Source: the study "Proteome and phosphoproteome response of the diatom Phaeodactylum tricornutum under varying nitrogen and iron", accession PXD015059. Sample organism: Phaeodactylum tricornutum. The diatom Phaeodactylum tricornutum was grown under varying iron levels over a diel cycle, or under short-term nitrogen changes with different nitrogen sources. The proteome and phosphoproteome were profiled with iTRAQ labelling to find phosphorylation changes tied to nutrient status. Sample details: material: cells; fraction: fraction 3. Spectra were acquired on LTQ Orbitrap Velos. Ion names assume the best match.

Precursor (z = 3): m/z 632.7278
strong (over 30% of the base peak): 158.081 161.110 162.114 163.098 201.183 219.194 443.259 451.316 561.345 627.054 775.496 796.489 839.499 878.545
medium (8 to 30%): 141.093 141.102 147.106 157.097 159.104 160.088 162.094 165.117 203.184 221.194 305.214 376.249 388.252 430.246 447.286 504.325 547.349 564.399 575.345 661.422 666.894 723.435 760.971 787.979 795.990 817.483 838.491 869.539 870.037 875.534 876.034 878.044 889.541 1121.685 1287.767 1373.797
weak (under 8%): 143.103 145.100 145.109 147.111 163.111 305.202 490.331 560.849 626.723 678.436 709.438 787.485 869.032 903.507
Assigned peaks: 561.345 b5^2; 775.496 y4; 627.054 parent-NH3^3; 451.316 y1; 666.894 b7^2; 376.249 b1; 723.435 b8^2; 504.325 b4^2; 760.971 y8^2; 575.345 b3; 447.286 b2; 661.422 y6^2; 547.349 a3; 305.214 cleaved tag; 889.541 y5; 1121.685 b5; 388.252 y4^2; 564.399 y2; 678.436 y3; 626.723 parent-H2O^3
Plausible peptides:
  [iTRAQ8plex]-AAQK[iTRAQ8plex]NPNIK[iTRAQ8plex] - 99%
Mods: an iTRAQ 8-plex tag on the N-terminus, an iTRAQ 8-plex tag on K4 and an iTRAQ 8-plex tag on K9; Molecular formula: C63[13C]21H146N23[15N]3O22; Error: -5.5 ppm; Bonds covered: 8 of 8; Observed mass: 1895.162 Da; Order not shown by the fragments: none